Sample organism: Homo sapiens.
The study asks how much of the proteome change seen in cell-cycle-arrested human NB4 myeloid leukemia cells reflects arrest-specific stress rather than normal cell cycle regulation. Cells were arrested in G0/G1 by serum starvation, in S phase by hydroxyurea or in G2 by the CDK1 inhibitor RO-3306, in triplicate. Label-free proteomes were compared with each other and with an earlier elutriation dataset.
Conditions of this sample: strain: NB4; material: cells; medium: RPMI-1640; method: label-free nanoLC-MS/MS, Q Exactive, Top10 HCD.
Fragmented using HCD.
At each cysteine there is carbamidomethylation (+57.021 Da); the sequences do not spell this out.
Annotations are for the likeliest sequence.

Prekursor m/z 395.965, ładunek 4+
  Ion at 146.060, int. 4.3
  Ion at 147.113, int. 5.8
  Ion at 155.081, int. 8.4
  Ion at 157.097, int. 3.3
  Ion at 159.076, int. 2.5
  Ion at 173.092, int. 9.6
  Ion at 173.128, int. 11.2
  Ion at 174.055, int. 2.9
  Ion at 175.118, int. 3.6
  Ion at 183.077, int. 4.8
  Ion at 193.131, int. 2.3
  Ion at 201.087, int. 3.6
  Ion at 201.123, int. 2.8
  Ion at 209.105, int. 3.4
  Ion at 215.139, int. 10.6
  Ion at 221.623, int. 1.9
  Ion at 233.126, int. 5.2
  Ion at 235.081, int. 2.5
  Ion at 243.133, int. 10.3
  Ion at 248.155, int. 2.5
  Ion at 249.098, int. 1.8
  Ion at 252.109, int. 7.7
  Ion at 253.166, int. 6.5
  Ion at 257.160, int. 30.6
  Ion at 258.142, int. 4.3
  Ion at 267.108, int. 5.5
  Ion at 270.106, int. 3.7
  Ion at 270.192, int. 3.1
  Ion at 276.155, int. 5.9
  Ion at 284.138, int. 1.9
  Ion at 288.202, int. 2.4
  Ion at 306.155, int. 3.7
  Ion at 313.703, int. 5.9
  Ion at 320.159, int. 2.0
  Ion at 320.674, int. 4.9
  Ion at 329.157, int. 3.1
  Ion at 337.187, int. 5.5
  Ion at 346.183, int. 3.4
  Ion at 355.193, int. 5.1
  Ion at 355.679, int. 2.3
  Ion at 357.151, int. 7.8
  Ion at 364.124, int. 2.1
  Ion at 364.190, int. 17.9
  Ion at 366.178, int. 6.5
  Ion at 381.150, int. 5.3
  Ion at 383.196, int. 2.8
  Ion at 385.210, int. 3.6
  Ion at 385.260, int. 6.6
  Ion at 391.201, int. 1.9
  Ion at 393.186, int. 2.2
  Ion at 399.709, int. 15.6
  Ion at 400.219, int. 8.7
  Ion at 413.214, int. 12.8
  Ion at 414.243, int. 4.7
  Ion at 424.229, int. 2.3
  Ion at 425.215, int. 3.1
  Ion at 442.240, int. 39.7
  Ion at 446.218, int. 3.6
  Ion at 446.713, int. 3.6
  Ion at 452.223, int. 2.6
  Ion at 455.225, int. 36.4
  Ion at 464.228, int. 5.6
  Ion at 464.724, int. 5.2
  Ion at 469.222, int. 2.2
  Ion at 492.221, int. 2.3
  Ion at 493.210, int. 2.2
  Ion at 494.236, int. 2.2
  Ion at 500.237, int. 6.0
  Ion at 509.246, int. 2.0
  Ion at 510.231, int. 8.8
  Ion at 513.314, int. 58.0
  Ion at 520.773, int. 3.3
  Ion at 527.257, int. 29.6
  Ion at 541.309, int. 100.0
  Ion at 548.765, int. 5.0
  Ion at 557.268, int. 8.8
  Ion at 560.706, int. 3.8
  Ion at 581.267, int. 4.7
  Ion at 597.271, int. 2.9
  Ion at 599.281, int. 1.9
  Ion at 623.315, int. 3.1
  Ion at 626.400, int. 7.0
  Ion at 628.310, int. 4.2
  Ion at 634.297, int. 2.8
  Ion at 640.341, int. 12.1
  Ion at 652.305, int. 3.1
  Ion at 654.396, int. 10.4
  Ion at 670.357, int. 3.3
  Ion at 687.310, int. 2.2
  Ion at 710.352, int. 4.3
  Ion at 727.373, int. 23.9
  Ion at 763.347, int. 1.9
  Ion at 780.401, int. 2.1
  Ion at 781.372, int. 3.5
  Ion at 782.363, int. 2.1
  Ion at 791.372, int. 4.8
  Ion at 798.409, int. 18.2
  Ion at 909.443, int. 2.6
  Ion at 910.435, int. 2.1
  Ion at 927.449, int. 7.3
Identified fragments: y1 at 147.113; y2 at 276.155; y3 at 413.214; y4 at 527.257; y5 at 640.341; y5^2 at 320.674; y6 at 727.373; y6^2 at 364.190; y7 at 798.409; y7^2 at 399.709; y8 at 927.449; y8^2 at 464.228; y9^2 at 520.773; b2 at 270.192; b4 at 442.240; b4^2 at 221.623; b5 at 541.309; b6 at 654.396; y2-H2O at 258.142; y4-H2O at 509.246; y4-NH3 at 510.231; y5-NH3 at 623.315; y6-NH3 at 710.352; y6-NH3^2 at 355.679; y7-H2O at 780.401; y8-H2O at 909.443; y8-H2O^2 at 455.225; b2-NH3 at 253.166; b4-H2O at 424.229; b4-NH3 at 425.215; a4 at 414.243; a5 at 513.314; a6 at 626.400; int. GV at 157.097; int. AS at 159.076; int. EA-CO at 173.092; int. SI-CO at 173.128; int. EA-H2O at 183.077; int. EA at 201.087; int. SI at 201.123; int. IE-CO at 215.139; int. IE at 243.133; int. HE-H2O at 249.098; int. NH at 252.109; int. HE at 267.108; int. RDG at 329.157; int. NHE at 381.150; int. DGVI at 385.210; int. SINH at 452.223; int. INHE at 494.236
Best hit: IRDGVIEASINHEK
Confidence in the match: 99%
Also possible: none
Modifications: none | Elemental formula: C67H113N21O23 | Theoretical neutral mass: 1579.8318 Da | From protein: 26S proteasome non-ATPase regulatory subunit 3 (PSMD3, O43242) | Location: 442-455 | Taxon: Homo sapiens | Order not fixed by the main ion series: I1-R2, D3-G4